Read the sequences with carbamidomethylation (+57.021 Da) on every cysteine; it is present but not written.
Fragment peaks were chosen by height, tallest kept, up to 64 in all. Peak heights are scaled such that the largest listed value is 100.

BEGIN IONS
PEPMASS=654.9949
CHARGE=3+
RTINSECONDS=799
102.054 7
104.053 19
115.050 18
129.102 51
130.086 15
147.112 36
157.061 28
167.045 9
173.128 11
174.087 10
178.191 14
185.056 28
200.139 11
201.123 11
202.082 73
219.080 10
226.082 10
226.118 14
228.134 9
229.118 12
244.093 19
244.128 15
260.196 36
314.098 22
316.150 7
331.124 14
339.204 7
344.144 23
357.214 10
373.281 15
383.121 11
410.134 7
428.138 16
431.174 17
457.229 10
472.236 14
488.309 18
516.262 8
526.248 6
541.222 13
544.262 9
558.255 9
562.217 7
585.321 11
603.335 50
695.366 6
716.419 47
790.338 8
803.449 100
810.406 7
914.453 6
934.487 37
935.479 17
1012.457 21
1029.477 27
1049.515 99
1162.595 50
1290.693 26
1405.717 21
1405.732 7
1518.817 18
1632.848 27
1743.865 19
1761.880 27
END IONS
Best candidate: SNENLDKIDMSLDDIIK, very strong
Modified residues: none
Elemental formula: C82H139N21O32S
Calculated monoisotopic mass: 1961.9616 Da
Precursor error: +0.7 ppm
Backbone bonds with an ion: 15 of 16
Precursor neutral mass: 1961.963 Da
Order not fixed by the main ion series: S1-N2
Fragment assignments:
- 147.112: y1
- 260.196: y2
- 373.281: y3
- 488.309: y4
- 603.335: y5
- 716.419: y6
- 803.449: y7
- 934.487: y8
- 1049.515: y9
- 1162.595: y10
- 1290.693: y11
- 1405.732: y12
- 1518.817: y13
- 1632.848: y14
- 1761.880: y15
- 202.082: b2
- 331.124: b3
- 558.255: b5
- 914.453: b8
- 1029.477: b9
- 129.102: y1-H2O
- 130.086: y1-NH3
- 585.321: y5-H2O
- 516.262: y9-H2O^2
- 1743.865: y15-H2O
- 185.056: b2-NH3
- 314.098: b3-NH3
- 428.138: b4-NH3
- 541.222: b5-NH3
- 1012.457: b9-NH3
- 174.087: a2
- 173.128: internal SL-CO
- 200.139: internal NL-CO
- 201.123: internal SL
- 219.080: internal MS
- 226.082: internal NE-H2O
- 228.134: internal NL
- 229.118: internal LD
- 244.093: internal NE
- 244.128: internal DK
- 316.150: internal SLD
- 344.144: internal LDD
- 357.214: internal LDK
- 431.174: internal SLDD
- 457.229: internal LDDI
- 472.236: internal DKID
- 102.054: E immonium
- 104.053: M immonium

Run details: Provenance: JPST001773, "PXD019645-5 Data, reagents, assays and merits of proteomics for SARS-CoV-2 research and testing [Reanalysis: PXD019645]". Proteins were digested with trypsin. Acquisition instrument: Orbitrap Fusion Lumos.